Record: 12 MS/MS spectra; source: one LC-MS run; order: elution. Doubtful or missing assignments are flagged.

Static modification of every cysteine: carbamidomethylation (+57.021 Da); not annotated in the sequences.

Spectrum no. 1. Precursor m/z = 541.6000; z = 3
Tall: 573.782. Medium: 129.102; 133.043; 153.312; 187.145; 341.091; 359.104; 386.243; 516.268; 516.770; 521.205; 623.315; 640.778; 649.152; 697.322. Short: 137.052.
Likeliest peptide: KTIAFGPHYSGCER
Assignment confidence: 60%
Interpreted peaks:
  521.205 y4
  640.778 y11^2+
  697.322 y12^2+
  133.043 imm. C(cam)

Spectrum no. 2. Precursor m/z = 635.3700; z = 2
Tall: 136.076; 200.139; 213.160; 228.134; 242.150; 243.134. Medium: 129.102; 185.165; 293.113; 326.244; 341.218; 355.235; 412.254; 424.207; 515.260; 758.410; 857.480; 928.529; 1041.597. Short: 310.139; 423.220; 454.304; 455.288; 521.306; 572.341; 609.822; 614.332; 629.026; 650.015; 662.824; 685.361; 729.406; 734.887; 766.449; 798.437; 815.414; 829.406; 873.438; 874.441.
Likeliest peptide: unidentified

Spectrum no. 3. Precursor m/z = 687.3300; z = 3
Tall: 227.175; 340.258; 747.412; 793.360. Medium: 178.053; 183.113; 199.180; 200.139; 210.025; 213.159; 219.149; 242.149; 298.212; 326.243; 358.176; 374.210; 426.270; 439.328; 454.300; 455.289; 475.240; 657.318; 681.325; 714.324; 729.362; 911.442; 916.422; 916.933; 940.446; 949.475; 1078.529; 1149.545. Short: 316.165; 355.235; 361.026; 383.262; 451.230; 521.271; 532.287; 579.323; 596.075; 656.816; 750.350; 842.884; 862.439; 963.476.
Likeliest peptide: QVFVSADYAESDPAKFER via the M+1 peak
Assignment confidence: 90%
Formula: C92H135N23O31
Interpreted peaks:
  451.230 y3
  579.323 y4
  747.412 y6
  374.210 y6^2+
  862.439 y7
  949.475 y8
  475.240 y8^2+
  1078.529 y9
  1149.545 y10
  656.816 y11^2+
  714.324 y12^2+
  793.360 y14^2+
  842.884 y15^2+
  916.422 y16^2+
  358.176 b3-NH3
  729.362 b7-H2O
  200.139 a2
  681.325 precursor-NH3^3+
  657.318 y11^2+ isotope

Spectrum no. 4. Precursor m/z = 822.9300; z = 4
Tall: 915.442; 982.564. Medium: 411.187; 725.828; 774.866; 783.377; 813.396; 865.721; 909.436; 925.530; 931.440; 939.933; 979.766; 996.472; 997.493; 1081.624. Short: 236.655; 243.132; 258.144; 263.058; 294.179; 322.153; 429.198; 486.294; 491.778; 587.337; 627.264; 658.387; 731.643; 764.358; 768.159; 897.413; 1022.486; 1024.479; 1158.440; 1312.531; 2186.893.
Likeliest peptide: not identified

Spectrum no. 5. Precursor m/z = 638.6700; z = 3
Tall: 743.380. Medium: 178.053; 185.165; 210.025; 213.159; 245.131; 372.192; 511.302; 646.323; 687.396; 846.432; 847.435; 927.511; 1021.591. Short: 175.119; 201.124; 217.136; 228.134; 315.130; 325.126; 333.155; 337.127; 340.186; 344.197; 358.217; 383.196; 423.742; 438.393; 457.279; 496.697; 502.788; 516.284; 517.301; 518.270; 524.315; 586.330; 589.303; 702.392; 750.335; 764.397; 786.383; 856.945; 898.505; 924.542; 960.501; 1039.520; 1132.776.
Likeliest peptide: no reliable match

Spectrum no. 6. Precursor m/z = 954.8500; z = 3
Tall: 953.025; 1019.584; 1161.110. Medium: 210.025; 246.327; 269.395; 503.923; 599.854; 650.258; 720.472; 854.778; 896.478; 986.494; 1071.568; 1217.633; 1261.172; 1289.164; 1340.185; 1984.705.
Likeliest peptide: LATGSLDNSVIVWNMNKPSDHPIIIK
Assignment confidence: 60%
Interpreted peaks:
  720.472 y6
  1019.584 y9
  896.478 y15^2+
  953.025 y16^2+
  1289.164 y23^2+
  1071.568 b11

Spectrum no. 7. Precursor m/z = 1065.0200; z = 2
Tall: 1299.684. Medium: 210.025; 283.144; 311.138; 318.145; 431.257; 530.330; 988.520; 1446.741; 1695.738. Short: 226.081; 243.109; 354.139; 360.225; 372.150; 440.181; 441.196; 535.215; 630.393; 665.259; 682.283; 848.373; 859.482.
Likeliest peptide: no peptide assigned

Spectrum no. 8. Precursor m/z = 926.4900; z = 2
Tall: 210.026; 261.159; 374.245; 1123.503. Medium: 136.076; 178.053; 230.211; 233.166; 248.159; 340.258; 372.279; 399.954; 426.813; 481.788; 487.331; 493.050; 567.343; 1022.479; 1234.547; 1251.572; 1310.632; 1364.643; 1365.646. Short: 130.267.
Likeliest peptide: none found

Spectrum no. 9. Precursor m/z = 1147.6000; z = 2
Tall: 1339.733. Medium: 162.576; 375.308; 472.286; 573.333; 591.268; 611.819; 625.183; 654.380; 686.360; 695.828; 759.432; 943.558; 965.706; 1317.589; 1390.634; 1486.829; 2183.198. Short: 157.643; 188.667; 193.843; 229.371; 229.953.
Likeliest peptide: no peptide assigned

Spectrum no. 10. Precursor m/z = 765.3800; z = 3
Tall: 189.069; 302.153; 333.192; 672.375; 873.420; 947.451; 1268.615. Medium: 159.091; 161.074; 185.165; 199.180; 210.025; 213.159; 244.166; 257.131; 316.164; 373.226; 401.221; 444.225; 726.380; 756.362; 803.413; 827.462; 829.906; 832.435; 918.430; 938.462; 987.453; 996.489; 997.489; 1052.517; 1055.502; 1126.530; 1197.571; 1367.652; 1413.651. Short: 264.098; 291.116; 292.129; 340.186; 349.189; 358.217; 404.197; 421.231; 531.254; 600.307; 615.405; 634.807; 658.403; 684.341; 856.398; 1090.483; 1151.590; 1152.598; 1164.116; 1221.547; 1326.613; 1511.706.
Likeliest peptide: GMIVFSFGSVAAAHDMPLEWK via the M+1 peak
Assignment confidence: 90%
Formula: C106H157N25O28S2
Interpreted peaks:
  333.192 y2
  672.375 y5
  803.413 y6
  918.430 y7
  1055.502 y8
  1126.530 y9
  1197.571 y10
  1268.615 y11
  634.807 y11^2+
  684.341 y12^2+
  756.362 y14^2+
  829.906 y15^2+
  873.420 y16^2+
  996.489 y18^2+
  189.069 b2
  302.153 b3
  401.221 b4
  316.164 y2-NH3
  444.225 y3-H2O
  161.074 a2
  373.226 a4
  185.165 internal-IV-CO
  213.159 internal-IV
  292.129 internal-SFG
  340.186 internal-PLE
  159.091 imm. W

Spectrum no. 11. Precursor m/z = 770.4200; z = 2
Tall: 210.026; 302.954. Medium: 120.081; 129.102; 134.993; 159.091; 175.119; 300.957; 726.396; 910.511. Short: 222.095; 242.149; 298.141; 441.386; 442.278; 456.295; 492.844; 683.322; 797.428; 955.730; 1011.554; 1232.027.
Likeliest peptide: GLWTATLAVAYFAR
Assignment confidence: 90%
Formula: C74H110N18O18 | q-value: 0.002 | Taxon: Caenorhabditis elegans
Interpreted peaks:
  175.119 y1
  726.396 y6
  797.428 y7
  910.511 y8
  1011.554 y9
  242.149 internal-AVA
  120.081 imm. F
  159.091 imm. W

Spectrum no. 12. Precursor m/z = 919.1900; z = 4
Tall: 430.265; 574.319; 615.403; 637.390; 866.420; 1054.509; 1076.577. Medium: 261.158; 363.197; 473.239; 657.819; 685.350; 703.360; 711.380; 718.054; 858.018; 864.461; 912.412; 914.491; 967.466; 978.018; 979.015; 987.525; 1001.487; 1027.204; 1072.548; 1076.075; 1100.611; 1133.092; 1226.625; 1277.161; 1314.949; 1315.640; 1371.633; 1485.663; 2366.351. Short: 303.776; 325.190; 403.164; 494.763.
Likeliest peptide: none found

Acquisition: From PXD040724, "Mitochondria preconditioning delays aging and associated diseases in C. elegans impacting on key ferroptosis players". Taxon: Caenorhabditis elegans. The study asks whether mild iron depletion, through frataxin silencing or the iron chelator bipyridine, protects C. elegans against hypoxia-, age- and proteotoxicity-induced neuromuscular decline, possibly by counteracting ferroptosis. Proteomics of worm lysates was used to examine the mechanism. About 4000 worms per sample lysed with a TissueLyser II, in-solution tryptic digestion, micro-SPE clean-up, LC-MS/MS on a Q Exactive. The sample: material: whole worms; extract: tryptic digest of worm lysate. Proteins were digested with trypsin. The data come from Q Exactive.